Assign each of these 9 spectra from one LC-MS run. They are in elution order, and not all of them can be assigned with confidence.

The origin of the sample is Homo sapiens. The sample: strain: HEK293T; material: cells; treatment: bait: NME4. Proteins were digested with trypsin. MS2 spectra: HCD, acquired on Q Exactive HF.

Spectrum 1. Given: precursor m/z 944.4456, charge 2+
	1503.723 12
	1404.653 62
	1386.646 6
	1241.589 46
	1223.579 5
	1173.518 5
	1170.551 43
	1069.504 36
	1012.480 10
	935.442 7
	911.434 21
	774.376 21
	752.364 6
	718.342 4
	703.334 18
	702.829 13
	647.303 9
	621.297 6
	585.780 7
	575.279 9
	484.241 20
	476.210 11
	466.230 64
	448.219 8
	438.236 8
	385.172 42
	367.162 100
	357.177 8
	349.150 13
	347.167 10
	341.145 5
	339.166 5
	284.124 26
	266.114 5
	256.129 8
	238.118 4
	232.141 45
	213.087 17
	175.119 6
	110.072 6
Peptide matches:
* [Delta:H(2)C(2)]-EGATVYATGTHAQVEDGR, probability 90%
Precursor error: +0.4 ppm
Neutral mass: 1886.877 Da
Residues the ladder does not order: E1-G2
Ion assignments:
110.072,Imm-H
175.119,y1
213.087,b2
232.141,y2
256.129,a3
266.114,b3-H2O
284.124,b3
347.167,y3
357.177,a4
367.162,b4-H2O
385.172,b4
466.230,b5-H2O
476.210,y4
484.241,b5
575.279,y5
585.780,y11 2+
621.297,y12 2+
647.303,b6
702.829,y13 2+
703.334,y6
718.342,b7
752.364,y14 2+
774.376,y7
911.434,y8
935.442,precursor-H2O 2+
1012.480,y9
1069.504,y10
1170.551,y11
1223.579,y12-H2O
1241.589,y12
1386.646,y13-H2O
1404.653,y13
1503.723,y14

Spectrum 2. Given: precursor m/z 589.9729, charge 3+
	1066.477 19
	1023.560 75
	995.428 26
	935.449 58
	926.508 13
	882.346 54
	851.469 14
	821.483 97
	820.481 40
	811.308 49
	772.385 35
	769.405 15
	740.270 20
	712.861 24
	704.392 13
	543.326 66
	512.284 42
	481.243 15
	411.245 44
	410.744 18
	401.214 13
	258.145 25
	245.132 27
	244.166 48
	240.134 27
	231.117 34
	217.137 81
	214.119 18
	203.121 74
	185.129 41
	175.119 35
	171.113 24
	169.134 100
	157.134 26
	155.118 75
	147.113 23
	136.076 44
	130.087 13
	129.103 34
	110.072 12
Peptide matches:
* VMLGETNPAD[Dehydrated]SKPGTIR, probability 25%
* VMLGETNPADS[Dehydrated]KPGTIR, probability 10%
* something unlisted, probability 65%
Neutral mass: 1766.897 Da
Ion assignments for the first candidate:
175.119,y1
203.121,a2
231.117,b2
481.243,int. PAD[Dehydrated]SK
512.284,y10 2+
543.326,y5
712.861,y14 2+
769.405,y15 2+
926.508,y9
1023.560,y10

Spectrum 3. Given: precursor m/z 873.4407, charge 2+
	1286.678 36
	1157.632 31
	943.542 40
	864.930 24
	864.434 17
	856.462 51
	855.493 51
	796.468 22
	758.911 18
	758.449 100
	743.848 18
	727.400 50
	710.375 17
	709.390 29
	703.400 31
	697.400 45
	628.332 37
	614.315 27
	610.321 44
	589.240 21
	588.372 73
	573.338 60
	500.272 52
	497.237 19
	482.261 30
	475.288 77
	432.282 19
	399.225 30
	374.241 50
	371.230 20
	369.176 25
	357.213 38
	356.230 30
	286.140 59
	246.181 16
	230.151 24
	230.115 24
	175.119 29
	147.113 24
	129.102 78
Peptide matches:
* N[Deamidated]DTKEDVFVHQTAIK, probability 70%
* something unlisted, probability 30%
Neutral mass: 1744.867 Da
Ion assignments:
129.102,y1-H2O
147.113,y1
432.282,y4
697.400,y6
743.848,b13 2+
796.468,y7
864.434,precursor-H2O 2+
864.930,precursor-NH3 2+
943.542,y8
1157.632,y10
1286.678,y11

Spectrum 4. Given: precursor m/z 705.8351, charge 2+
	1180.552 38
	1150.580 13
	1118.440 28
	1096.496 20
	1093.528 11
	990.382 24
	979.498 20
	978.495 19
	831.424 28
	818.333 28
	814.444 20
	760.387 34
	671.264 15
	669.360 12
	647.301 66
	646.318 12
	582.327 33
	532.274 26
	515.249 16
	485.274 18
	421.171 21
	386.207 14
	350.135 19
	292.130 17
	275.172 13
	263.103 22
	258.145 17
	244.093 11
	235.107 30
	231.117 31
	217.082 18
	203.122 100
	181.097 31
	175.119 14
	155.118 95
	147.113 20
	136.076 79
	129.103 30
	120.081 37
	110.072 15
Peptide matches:
* VMSDFAIN[Deamidated]QEQK, probability 98%
Precursor error: +4.2 ppm
Neutral mass: 1409.656 Da
Residues the ladder does not order: V1-M2, Q9-E10
Ion assignments:
120.081,Imm-F
129.103,y1-H2O
147.113,y1
203.122,a2
231.117,b2
235.107,int. DF-CO
244.093,int. N[Deamidated]Q
258.145,y2-NH3
263.103,int. DF
275.172,y2
350.135,int. SDF
386.207,y3-H2O
421.171,int. SDFA
515.249,y4-NH3
532.274,y4
647.301,y5
760.387,y6
831.424,y7
978.495,y8
979.498,y8 M+1
1093.528,y9
1180.552,y10

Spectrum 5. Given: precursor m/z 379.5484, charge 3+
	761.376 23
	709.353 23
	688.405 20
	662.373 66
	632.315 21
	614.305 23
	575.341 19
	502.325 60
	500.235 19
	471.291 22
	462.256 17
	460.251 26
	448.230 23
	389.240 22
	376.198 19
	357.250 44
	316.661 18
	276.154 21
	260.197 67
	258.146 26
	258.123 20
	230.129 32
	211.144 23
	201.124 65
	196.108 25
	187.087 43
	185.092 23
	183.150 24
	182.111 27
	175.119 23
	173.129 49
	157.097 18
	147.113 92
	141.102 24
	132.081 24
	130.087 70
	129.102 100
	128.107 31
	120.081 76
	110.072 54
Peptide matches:
* YARAERELK selected as M+1, probability 20%
* RFSGLSAELR selected as M+1, probability 10%
* something unlisted, probability 70%
Neutral mass: 1135.623 Da (M+1 peak)
Ion assignments for the first candidate:
129.102,y1-H2O
130.087,y1-NH3
147.113,y1
196.108,b3 2+
260.197,y2
389.240,y3

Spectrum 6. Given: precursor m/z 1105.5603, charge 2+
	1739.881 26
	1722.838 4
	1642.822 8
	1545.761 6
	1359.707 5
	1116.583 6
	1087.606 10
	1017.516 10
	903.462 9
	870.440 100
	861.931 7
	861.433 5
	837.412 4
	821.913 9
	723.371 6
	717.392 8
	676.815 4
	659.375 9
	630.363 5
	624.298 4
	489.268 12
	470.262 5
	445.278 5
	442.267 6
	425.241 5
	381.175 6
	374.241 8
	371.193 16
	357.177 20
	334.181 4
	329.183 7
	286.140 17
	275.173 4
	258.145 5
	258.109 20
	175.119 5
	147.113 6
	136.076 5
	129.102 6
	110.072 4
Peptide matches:
* VDAALPPGEGSVVNWSGQGLQK selected as M+1, probability 90%
Neutral mass: 2209.106 Da (M+1 peak)
Residues the ladder does not order: V1-A3, G8-E9, G10-V12, G17-Q18, G19-L20
Ion assignments:
129.102,y1-H2O
147.113,y1
258.109,int. DAA
258.145,a3
275.173,y2
286.140,b3
329.183,a4
357.177,b4
371.193,int. DAAL
381.175,int. PPGE
442.267,a5
445.278,y4
470.262,b5
630.363,y6
717.392,y7
821.913,y16 2+
861.433,y17-H2O 2+
861.931,y17-NH3 2+
870.440,y17 2+
903.462,y8
1017.516,y9
1116.583,y10
1359.707,y13
1545.761,y15
1642.822,y16
1722.838,y17-NH3
1739.881,y17

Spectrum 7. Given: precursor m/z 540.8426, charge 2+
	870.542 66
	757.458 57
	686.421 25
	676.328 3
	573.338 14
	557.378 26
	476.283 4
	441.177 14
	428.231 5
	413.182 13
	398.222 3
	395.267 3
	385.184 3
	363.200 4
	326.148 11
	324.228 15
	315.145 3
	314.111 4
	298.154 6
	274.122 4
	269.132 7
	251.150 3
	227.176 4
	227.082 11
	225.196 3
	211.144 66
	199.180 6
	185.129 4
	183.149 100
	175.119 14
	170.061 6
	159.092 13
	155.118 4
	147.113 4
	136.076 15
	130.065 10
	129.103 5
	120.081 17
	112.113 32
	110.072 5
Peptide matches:
* [Delta:H(2)C(2)]-ALLAEGVILR, probability 80%
* something unlisted, probability 20%
Neutral mass: 1079.671 Da
Ion assignments:
175.119,y1
183.149,a2
185.129,int. LA
199.180,int. LL-CO
211.144,b2
227.176,int. LL
324.228,b3
395.267,b4
557.378,y5
686.421,y6
757.458,y7
870.542,y8

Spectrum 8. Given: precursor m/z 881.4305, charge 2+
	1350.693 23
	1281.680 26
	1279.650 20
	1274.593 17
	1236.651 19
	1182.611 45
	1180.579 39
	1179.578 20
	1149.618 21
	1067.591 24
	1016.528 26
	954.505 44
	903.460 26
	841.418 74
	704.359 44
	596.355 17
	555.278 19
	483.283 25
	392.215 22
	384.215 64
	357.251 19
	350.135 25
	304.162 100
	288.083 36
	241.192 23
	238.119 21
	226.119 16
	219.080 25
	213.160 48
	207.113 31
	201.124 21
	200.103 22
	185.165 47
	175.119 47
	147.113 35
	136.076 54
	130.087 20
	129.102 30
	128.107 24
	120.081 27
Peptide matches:
* AYN[Deamidated]MVDIIHSVVDER, probability 95%
Precursor error: +3.5 ppm
Neutral mass: 1760.846 Da
Residues the ladder does not order: A1-N3, S10-D13
Ion assignments:
136.076,Imm-Y
175.119,y1
207.113,a2
304.162,y2
350.135,b3
704.359,y6
841.418,y7
954.505,y8
1067.591,y9
1182.611,y10
1281.680,y11

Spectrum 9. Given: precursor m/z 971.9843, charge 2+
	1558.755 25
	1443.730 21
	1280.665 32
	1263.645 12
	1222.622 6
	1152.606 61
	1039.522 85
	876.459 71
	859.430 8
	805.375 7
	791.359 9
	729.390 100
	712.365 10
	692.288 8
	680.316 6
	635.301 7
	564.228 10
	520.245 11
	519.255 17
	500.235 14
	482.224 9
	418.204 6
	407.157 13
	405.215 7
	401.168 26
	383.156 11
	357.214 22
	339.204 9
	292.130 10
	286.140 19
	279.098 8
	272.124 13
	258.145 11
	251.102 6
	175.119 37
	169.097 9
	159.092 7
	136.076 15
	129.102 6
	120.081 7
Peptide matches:
* VN[Deamidated]GIDYQLYFPITQDR, probability 98%
Precursor error: +3.5 ppm
Neutral mass: 1941.954 Da
Residues the ladder does not order: V1-G3, P11-I12, Q14-D15
Ion assignments:
120.081,Imm-F
136.076,Imm-Y
175.119,y1
251.102,int. DY-CO
272.124,b3
279.098,int. DY
286.140,int. N[Deamidated]GI
292.130,int. YQ
401.168,int. N[Deamidated]GID
405.215,int. YQL
407.157,int. DYQ
418.204,y3
482.224,b5-H2O
500.235,b5
519.255,y4
712.365,y6-NH3
729.390,y6
791.359,b7
859.430,y7-NH3
876.459,y7
1039.522,y8
1152.606,y9
1263.645,y10-NH3
1280.665,y10
1443.730,y11
1558.755,y12